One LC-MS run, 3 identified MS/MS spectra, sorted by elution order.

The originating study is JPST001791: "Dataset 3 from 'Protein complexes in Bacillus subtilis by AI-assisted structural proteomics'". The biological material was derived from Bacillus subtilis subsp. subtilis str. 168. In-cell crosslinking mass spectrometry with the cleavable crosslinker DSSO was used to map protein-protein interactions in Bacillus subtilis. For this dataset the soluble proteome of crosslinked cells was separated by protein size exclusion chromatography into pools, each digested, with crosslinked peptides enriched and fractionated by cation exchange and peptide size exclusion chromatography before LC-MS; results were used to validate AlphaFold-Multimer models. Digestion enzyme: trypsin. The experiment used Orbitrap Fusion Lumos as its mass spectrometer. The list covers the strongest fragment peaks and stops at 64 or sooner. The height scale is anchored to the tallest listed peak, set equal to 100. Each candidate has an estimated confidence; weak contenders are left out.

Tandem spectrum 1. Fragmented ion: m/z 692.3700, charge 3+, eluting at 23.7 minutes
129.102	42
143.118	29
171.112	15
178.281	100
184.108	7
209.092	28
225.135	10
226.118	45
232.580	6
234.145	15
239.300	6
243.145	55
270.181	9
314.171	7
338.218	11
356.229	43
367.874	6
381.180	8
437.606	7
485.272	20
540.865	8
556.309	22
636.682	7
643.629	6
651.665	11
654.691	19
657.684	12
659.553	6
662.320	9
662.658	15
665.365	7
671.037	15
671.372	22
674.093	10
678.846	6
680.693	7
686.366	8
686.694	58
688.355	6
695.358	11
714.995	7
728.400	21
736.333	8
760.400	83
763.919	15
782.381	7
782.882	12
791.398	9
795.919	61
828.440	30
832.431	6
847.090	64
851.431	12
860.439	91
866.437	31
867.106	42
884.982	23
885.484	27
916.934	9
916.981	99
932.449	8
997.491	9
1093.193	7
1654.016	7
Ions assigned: y2 +SK 234.145, y3 +M(+15.99) 381.180, y13++ 760.400, y14++ +A 795.919, y15++ +E 860.439, y16++ +L 916.981, b2 +NK 243.145, b3 +L 356.229, b4 +E 485.272, b5 +A 556.309, y1-H2O 129.102, y13-CH4SO++ 728.400, y14-CH4SO++ 763.919, y15-CH4SO++ 828.440, y15-H2O++ 851.431, y16-CH4SO++ 884.982, b2-H2O 225.135, b2-NH3 226.118, b3-H2O 338.218, parent-CH4SO+++ 671.037, parent-H2O+++ 686.366, parent-NH3+++ 686.694, internal-LEA 314.171, parent-CH4SO+++ isotope 671.372, y16-CH4SO++ isotope 885.484
Hits:
  NKLEAPAPIDRNIYVM(+15.99)SK (confidence 90%)
Modifications: oxidation on M16
Formula: C91H151N25O28S
Intensity explained: 59%
Residues whose order the peaks leave open: N1-K2, P6-V15, S17-K18

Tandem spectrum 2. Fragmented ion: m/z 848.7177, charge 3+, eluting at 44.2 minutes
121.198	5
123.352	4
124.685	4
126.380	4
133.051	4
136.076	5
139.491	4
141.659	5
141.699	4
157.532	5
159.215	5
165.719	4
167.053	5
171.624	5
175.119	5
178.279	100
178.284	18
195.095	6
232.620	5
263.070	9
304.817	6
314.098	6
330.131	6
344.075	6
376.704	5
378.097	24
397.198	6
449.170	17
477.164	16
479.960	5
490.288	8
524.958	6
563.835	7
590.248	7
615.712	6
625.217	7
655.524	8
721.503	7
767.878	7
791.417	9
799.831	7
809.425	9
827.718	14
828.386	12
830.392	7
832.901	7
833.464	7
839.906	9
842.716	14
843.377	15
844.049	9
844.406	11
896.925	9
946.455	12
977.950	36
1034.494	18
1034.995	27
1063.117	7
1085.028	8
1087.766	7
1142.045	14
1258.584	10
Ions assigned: y1 +R 175.119, y11 1258.584, y16++ 977.950, y17++ +I 1034.494, b2 +M(+15.99)D 263.070, b3 +D 378.097, b4 +V 477.164, b5 +I 590.248, b3-CH4SO 314.098, b14-NH3++ 799.831, a4 449.170, parent-H2O+++ 842.716, internal-DDV 330.131, immonium Y 136.076, y17++ isotope 1034.995
Hits:
  M(+15.99)DDVIYEEFKGTGNM(+15.99)ELHLDR (confidence 90%)
Modifications: oxidation on M1 and oxidation on M15
Formula: C108H166N28O39S2
Intensity explained: 32%
Residues whose order the peaks leave open: M1-D2, Y6-K10, G11-D20

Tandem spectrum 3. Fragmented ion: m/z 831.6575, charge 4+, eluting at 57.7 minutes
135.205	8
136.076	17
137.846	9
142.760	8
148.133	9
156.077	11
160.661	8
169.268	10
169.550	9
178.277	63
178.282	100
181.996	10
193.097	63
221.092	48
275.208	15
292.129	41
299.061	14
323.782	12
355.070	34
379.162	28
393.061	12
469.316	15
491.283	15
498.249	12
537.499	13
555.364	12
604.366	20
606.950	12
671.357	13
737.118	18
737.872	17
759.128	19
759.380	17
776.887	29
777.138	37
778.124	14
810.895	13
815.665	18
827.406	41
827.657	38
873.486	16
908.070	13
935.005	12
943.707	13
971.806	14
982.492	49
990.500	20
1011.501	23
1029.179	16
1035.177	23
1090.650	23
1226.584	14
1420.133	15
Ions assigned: y2 +KK 275.208, y4 +TD 491.283, y5 +I 604.366, y9 1090.650, y15++ 873.486, y25+++ 982.492, y26+++ +S 1011.501, y27+++ +A 1035.177, b2 +GY 221.092, b3 +A 292.129, b4 +S 379.162, a2 193.097, parent-NH3++++ 827.406, immonium Y 136.076, parent-NH3++++ isotope 827.657
Hits:
  GYASPYM(+15.99)VTDSDKM(+15.99)EAVLENPYILITDKK (confidence 90%)
Modifications: oxidation on M7 and oxidation on M14
Formula: C147H231N33O50S2
Intensity explained: 40%
Residues whose order the peaks leave open: G1-Y2, P5-M14, E15-N20, P21-L24, T26-D27